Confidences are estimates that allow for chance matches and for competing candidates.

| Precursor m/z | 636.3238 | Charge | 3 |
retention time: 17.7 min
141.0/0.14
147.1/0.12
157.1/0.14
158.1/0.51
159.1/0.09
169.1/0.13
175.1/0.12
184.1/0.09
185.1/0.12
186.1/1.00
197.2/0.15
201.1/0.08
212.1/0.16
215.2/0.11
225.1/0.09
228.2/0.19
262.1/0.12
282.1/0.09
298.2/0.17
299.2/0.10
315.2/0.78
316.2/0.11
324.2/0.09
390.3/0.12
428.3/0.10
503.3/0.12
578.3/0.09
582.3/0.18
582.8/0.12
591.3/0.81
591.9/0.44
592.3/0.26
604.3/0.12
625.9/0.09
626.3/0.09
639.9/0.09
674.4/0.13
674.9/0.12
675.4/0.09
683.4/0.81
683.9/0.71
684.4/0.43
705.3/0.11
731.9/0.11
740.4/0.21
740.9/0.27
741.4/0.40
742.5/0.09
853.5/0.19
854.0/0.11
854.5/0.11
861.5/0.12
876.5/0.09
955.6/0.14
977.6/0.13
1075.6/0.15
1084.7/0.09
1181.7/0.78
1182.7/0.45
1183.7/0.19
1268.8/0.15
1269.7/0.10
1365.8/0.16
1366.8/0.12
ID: NAEINPSPETLHTIQDK, probability 0.99
PTMs: none
Theoretical neutral mass: 1905.9432 Da
Cleavages seen: 15 of 16
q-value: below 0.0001
Source protein: N5-carboxyaminoimidazole ribonucleotide synthase (purK, A9A5N1)
Neutral mass: 1905.950 Da
Matched peaks:
141.0/0.14 (unknown)
147.1/0.12 (y1)
157.1/0.14 (unknown)
158.1/0.51 (a2)
159.1/0.09 (unknown)
169.1/0.13 (b2-NH3)
175.1/0.12 (unknown)
184.1/0.09 (unknown)
185.1/0.12 (unknown)
186.1/1.00 (b2)
197.2/0.15 (unknown)
201.1/0.08 (unknown)
212.1/0.16 (unknown)
215.2/0.11 (unknown)
225.1/0.09 (unknown)
228.2/0.19 (unknown)
262.1/0.12 (y2)
282.1/0.09 (unknown)
298.2/0.17 (b3-NH3)
299.2/0.10 (unknown)
315.2/0.78 (b3)
316.2/0.11 (unknown)
324.2/0.09 (unknown)
390.3/0.12 (y3)
428.3/0.10 (b4)
503.3/0.12 (y4)
578.3/0.09 (unknown)
582.3/0.18 (unknown)
582.8/0.12 (unknown)
591.3/0.81 (y10²⁺)
591.9/0.44 (unknown)
592.3/0.26 (unknown)
604.3/0.12 (y5)
625.9/0.09 (y11-H2O²⁺)
626.3/0.09 (unknown)
639.9/0.09 (unknown)
674.4/0.13 (y12-H2O²⁺)
674.9/0.12 (unknown)
675.4/0.09 (unknown)
683.4/0.81 (y12²⁺)
683.9/0.71 (unknown)
684.4/0.43 (unknown)
705.3/0.11 (unknown)
731.9/0.11 (unknown)
740.4/0.21 (y13²⁺)
740.9/0.27 (unknown)
741.4/0.40 (y6)
742.5/0.09 (y6 iso1)
853.5/0.19 (unknown)
854.0/0.11 (unknown)
854.5/0.11 (y7)
861.5/0.12 (y15²⁺)
876.5/0.09 (unknown)
955.6/0.14 (y8)
977.6/0.13 (unknown)
1075.6/0.15 (unknown)
1084.7/0.09 (y9)
1181.7/0.78 (y10)
1182.7/0.45 (y10 iso1)
1183.7/0.19 (unknown)
1268.8/0.15 (y11)
1269.7/0.10 (y11 iso1)
1365.8/0.16 (y12)
1366.8/0.12 (y12 iso1)

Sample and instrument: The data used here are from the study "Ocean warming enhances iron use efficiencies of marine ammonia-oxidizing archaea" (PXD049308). The origin of the sample is Nitrosopumilus maritimus SCM1. Sample details: strain: SCM1; material: whole cells; medium: trace metal clean medium with 1 mM ammonia. Digestion was done with trypsin. The instrument was Orbitrap Fusion. Fragment m/z values are accurate only to about 0.5.